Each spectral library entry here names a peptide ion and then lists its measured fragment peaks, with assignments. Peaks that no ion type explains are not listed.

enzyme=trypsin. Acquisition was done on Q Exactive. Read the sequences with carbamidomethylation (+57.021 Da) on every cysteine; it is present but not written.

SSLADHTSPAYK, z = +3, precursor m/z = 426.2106
mz:101.108 ab:3 "immonium K"; mz:110.072 ab:44 "immonium H"; mz:129.102 ab:100 "y1-H2O"; mz:130.086 ab:50 "y1-NH3"; mz:136.076 ab:64 "immonium Y"
mz:147.077 ab:66 "a2"; mz:147.113 ab:83 "y1"; mz:157.134 ab:29 "int. LA-CO"; mz:169.097 ab:8 "int. PA"; mz:173.129 ab:26 "int. SL-CO"
mz:175.071 ab:30 "b2"; mz:183.113 ab:3 "int. SL-H2O"; mz:185.129 ab:16 "int. LA"; mz:201.124 ab:10 "int. SL"; mz:239.114 ab:3 "int. HT"
mz:253.093 ab:10 "int. DH"; mz:292.166 ab:4 "y2-H2O"; mz:310.176 ab:17 "y2"; mz:324.130 ab:8 "int. ADH"; mz:478.266 ab:14 "y4"
mz:486.233 ab:3 "y9-H2O²⁺"; mz:565.298 ab:8 "y5"; mz:666.346 ab:20 "y6"; mz:803.406 ab:3 "y7"; mz:918.430 ab:6 "y8"
mz:989.466 ab:3 "y9"
P(correct): 99%

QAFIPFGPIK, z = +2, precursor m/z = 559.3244
mz:84.045 ab:8 "immonium Q-NH3"; mz:84.082 ab:11 "immonium K-NH3"; mz:86.097 ab:100 "immonium L/I"; mz:101.072 ab:8 "a1"; mz:120.081 ab:66 "immonium F"
mz:127.087 ab:2 "int. GP-CO"; mz:129.102 ab:13 "y1-H2O"; mz:130.086 ab:9 "y1-NH3"; mz:147.113 ab:14 "y1"; mz:155.082 ab:14 "int. GP"
mz:172.108 ab:12 "a2"; mz:182.093 ab:13 "b2-H2O"; mz:183.149 ab:4 "int. IP-CO"; mz:200.103 ab:9 "b2"; mz:211.144 ab:3 "int. IP"
mz:261.160 ab:2 "int. FI"; mz:302.150 ab:3 "int. PFG"; mz:329.161 ab:3 "b3-H2O"; mz:347.172 ab:7 "b3"; mz:357.250 ab:8 "y3"
mz:414.271 ab:19 "y4"; mz:442.245 ab:3 "b4-H2O"; mz:512.288 ab:4 "int. PFGPI"; mz:561.340 ab:3 "y5"; mz:658.393 ab:48 "y6"
mz:743.388 ab:2 "b7-H2O"; mz:771.475 ab:3 "y7"; mz:918.545 ab:4 "y8"
P(correct): 99%

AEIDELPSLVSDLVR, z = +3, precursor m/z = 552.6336
mz:173.092 ab:27 "a2"; mz:175.119 ab:28 "y1"; mz:185.092 ab:7 "int. PS"; mz:201.087 ab:27 "b2"; mz:229.119 ab:8 "int. ID"
mz:245.077 ab:15 "int. DE"; mz:257.160 ab:8 "y2-NH3"; mz:358.161 ab:27 "int. EID"; mz:387.272 ab:14 "y3"; mz:502.299 ab:13 "y4"
mz:558.239 ab:11 "b5"; mz:589.331 ab:100 "y5"; mz:671.323 ab:9 "b6"; mz:688.400 ab:51 "y6"; mz:801.484 ab:9 "y7"
mz:888.516 ab:10 "y8"; mz:985.569 ab:15 "y9"
P(correct): 99%

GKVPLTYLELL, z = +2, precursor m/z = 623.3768
mz:86.097 ab:100 "immonium L/I"; mz:102.056 ab:6 "immonium E"; mz:132.102 ab:28 "y1"; mz:136.076 ab:8 "immonium Y"; mz:169.097 ab:1 "b2-NH3"
mz:183.150 ab:9 "int. PL-CO"; mz:186.124 ab:15 "b2"; mz:197.128 ab:2 "int. VP"; mz:211.144 ab:5 "int. PL"; mz:215.139 ab:6 "int. LT"
mz:243.134 ab:10 "int. LE"; mz:245.186 ab:17 "y2"; mz:249.160 ab:2 "int. YL-CO"; mz:265.118 ab:1 "int. TY"; mz:267.182 ab:5 "b3-H2O"
mz:268.165 ab:1 "b3-NH3"; mz:277.155 ab:4 "int. YL"; mz:285.192 ab:8 "b3"; mz:294.181 ab:4 "int. PLT-H2O"; mz:310.212 ab:1 "int. VPL"
mz:312.191 ab:6 "int. PLT"; mz:356.218 ab:2 "y3-H2O"; mz:406.197 ab:4 "int. YLE"; mz:467.332 ab:1 "a5"; mz:475.256 ab:2 "int. PLTY"
mz:495.330 ab:1 "b5"; mz:588.340 ab:2 "int. PLTYL"; mz:596.377 ab:2 "b6"; mz:717.381 ab:6 "int. PLTYLE"; mz:759.440 ab:4 "b7"
mz:872.524 ab:2 "b8"; mz:983.557 ab:2 "b9-H2O"; mz:1001.565 ab:8 "b9"
P(correct): 99%

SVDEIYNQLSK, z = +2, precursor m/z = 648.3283
mz:101.071 ab:4 "immonium Q"; mz:102.055 ab:5 "immonium E"; mz:129.103 ab:8 "y1-H2O"; mz:130.086 ab:2 "y1-NH3"; mz:136.076 ab:7 "immonium Y"
mz:147.113 ab:8 "y1"; mz:159.113 ab:100 "a2"; mz:187.108 ab:26 "b2"; mz:201.124 ab:2 "int. LS"; mz:217.082 ab:4 "int. DE-CO"
mz:234.145 ab:6 "y2"; mz:243.109 ab:5 "int. NQ"; mz:245.077 ab:15 "int. DE"; mz:278.113 ab:2 "int. YN"; mz:302.134 ab:14 "b3"
mz:347.229 ab:5 "y3"; mz:356.193 ab:2 "int. NQL"; mz:358.161 ab:6 "int. DEI"; mz:406.172 ab:5 "int. YNQ"; mz:413.167 ab:2 "b4-H2O"
mz:431.177 ab:7 "b4"; mz:458.261 ab:2 "y4-NH3"; mz:519.257 ab:1 "int. IYNQ"; mz:572.304 ab:2 "y5-NH3"; mz:589.330 ab:9 "y5"
mz:752.394 ab:21 "y6"; mz:865.479 ab:8 "y7"; mz:994.516 ab:2 "y8"; mz:1091.535 ab:2 "y9-H2O"; mz:1109.550 ab:13 "y9"
P(correct): 99%

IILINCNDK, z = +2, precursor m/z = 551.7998
mz:84.081 ab:11 "immonium K-NH3"; mz:86.097 ab:100 "immonium L/I"; mz:87.056 ab:2 "immonium N"; mz:129.102 ab:16 "y1-H2O"; mz:130.086 ab:7 "y1-NH3"
mz:147.113 ab:11 "y1"; mz:199.181 ab:45 "a2"; mz:227.176 ab:14 "b2"; mz:275.081 ab:2 "int. NC"; mz:340.259 ab:2 "b3"
mz:376.182 ab:1 "y3"; mz:536.214 ab:5 "y4"; mz:650.257 ab:12 "y5"; mz:763.340 ab:9 "y6"; mz:876.425 ab:14 "y7"
P(correct): 99%